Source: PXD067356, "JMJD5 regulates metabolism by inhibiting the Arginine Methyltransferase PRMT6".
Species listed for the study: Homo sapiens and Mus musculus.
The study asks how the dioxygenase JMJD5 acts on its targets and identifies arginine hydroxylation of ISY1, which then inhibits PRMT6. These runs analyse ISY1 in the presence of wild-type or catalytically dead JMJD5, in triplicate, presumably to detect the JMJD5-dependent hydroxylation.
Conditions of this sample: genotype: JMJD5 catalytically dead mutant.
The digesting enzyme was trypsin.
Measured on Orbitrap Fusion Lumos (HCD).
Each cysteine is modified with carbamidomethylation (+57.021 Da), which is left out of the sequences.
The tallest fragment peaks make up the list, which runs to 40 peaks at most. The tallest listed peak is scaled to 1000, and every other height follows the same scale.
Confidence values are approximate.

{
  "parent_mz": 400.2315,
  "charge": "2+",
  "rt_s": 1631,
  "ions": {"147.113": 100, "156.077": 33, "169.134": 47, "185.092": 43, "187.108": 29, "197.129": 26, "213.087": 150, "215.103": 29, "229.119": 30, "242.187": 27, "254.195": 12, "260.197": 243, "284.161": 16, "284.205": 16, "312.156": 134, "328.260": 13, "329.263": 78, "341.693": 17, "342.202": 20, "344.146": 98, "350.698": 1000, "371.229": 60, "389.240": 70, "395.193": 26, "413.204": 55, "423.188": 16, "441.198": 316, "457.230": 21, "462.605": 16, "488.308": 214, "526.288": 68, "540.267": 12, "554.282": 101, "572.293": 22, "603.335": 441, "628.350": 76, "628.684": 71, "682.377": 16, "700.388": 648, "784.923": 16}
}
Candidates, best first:
* VPDVELK (prob. 50%)
* VPDVEIK (prob. 50%)
The sequence fits with Ile and with Leu.
Peak annotations, assuming the first: [(147.113, "y1 +K"), (260.197, "y2 +L"), (389.240, "y3 +E"), (488.308, "y4 +V"), (603.335, "y5 +D"), (700.388, "y6 +P"), (350.698, "y6 2+"), (197.129, "b2 +VP"), (312.156, "b3 +D"), (540.267, "b5 +VE"), (242.187, "y2-H2O"), (371.229, "y3-H2O"), (682.377, "y6-H2O"), (341.693, "y6-H2O 2+"), (169.134, "a2"), (284.161, "a3"), (185.092, "internal PD-CO"), (187.108, "internal DV-CO"), (213.087, "internal PD"), (215.103, "internal DV"), (229.119, "internal VE"), (342.202, "internal VEL"), (344.146, "internal DVE"), (441.198, "internal PDVE"), (457.230, "internal DVEL"), (554.282, "internal PDVEL")]